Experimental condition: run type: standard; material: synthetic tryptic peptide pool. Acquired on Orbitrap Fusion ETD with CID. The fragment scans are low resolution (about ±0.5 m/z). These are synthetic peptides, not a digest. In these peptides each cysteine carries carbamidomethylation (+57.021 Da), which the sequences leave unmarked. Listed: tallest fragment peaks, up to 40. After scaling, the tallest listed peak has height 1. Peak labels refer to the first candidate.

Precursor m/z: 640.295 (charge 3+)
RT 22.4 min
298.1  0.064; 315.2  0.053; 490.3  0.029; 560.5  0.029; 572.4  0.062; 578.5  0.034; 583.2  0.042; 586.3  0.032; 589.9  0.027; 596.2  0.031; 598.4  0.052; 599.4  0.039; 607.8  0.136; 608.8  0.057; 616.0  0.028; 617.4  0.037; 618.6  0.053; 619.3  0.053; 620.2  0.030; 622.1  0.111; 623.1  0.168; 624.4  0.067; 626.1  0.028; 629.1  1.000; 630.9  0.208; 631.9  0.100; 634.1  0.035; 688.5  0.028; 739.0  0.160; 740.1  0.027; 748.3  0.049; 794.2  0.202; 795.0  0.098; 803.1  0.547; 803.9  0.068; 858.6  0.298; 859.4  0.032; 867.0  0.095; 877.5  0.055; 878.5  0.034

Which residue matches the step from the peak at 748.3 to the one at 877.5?
A difference of 129.2 is observed; it matches glutamate (E), residue mass 129.0.

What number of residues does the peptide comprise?
Number of residues: 14.

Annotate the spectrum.
490.3: y3 +WER, 748.3: y5 +EE, 877.5: y6 +E, 560.5: y8++ +NK, 624.4: y9++ +Q, 688.5: y10++ +Q, 739.0: y11++ +T, 803.1: y12++ +Q, 867.0: y13++ +Q, 315.2: b2 +WQ, 586.3: b9++, 298.1: b2-NH3, 794.2: y12-H2O++ or y12-NH3++, 878.5: y6 iso1

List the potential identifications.
WQQTQQNKEEEWER
How sure: firm, 99%
Lower-ranked matches: nothing close

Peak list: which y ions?
y3, y5, y6, y8, y9, y10, y11, y12 and y13.

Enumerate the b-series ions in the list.
b2 and b9.